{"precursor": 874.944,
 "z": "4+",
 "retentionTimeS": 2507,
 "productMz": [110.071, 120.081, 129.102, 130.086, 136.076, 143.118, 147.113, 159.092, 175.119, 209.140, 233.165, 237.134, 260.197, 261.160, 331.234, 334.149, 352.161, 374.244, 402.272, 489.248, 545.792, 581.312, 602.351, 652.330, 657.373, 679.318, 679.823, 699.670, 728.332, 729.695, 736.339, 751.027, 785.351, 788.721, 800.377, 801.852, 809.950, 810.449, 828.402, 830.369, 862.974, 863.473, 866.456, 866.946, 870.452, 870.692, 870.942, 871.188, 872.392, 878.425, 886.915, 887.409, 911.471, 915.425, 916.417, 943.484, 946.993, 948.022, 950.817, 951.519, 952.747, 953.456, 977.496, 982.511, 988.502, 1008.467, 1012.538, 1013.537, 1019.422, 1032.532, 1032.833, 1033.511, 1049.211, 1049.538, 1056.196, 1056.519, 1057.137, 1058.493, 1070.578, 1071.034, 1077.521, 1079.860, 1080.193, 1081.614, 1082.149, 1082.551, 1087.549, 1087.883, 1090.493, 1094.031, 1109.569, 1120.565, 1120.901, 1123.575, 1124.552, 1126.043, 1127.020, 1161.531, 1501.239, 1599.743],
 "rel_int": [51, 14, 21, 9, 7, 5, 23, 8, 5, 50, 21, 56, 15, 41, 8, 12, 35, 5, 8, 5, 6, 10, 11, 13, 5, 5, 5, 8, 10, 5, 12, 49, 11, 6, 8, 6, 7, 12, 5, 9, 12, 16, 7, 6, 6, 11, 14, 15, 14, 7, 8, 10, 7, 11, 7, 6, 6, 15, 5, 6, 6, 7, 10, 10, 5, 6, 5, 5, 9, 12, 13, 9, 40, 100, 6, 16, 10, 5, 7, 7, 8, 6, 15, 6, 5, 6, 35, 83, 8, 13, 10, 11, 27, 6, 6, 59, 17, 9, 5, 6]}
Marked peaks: 147.113 (y1 +K), 260.197 (y2 +L), 331.234 (y3 +A), 402.272 (y4 +A), 602.351 (y6 +AE), 943.484 (y9 +PED), 862.974 (y16^2), 948.022 (y18^2 +GI), 1013.537 (y19^2 +M), 1070.578 (y20^2 +N), 1049.211 (y28^3), 1087.549 (y29^3 +D), 1120.565 (y30^3 +V), 237.134 (b2 +HV), 352.161 (b3 +D), 679.318 (b11^2), 736.339 (b12^2 +N), 801.852 (b13^2 +M), 830.369 (b14^2 +G), 886.915 (b15^2 +I), 915.425 (b16^2 +G), 1008.467 (b17^2 +W), 1079.860 (b29^3), 129.102 (y1-H2O), 130.086 (y1-NH3), 828.402 (y8-H2O), 1082.551 (y10-NH3), 334.149 (b3-H2O), 209.140 (a2), 870.452 (parent-H2O^4), 870.692 (parent-NH3^4), 110.071 (H immonium), 120.081 (F immonium), 159.092 (W immonium), 679.823 (b11^2 13C), 863.473 (y16^2 13C), 870.942 (parent-NH3^4 13C), 871.188 (parent-NH3^4 13C2), 1049.538 (y28^3 13C), 1080.193 (b29^3 13C), 1087.883 (y29^3 13C), 1120.901 (y30^3 13C)
Sequence: HVDPQDRFNTFNMGIGWVAIVRPEDAEAALK (confident, 99%)
Calculated mass: 3495.7358 Da | Matched intensity: 57% | Measured neutral mass: 3495.747 Da | Stretches of unproven order: P4-F11, V18-R22, P23-D25, A26-E27
Probably mixed in: LFIPGPTEVAPEVLAAM(ox)SGPMMGHR, 3+, precursor 875.44. Ions: 175.119 (y1), 261.160 (b2), 374.244 (b3), 728.332 (y6), 785.351 (y7), 872.392 (y8), 1019.422 (y9), 1599.743 (y15)

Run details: The sample originates from Akkermansia muciniphila ATCC BAA-835. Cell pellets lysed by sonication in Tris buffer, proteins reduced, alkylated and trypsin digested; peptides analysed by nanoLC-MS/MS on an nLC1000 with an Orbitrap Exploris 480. Sample conditions: strain: MucT (ATCC BAA-835); material: cells; medium: basal medium; treatment: vehicle control; time: 21 h. Proteins were subjected to digestion with trypsin. Spectra were acquired by HCD fragmentation; the instrument was Orbitrap Exploris 480.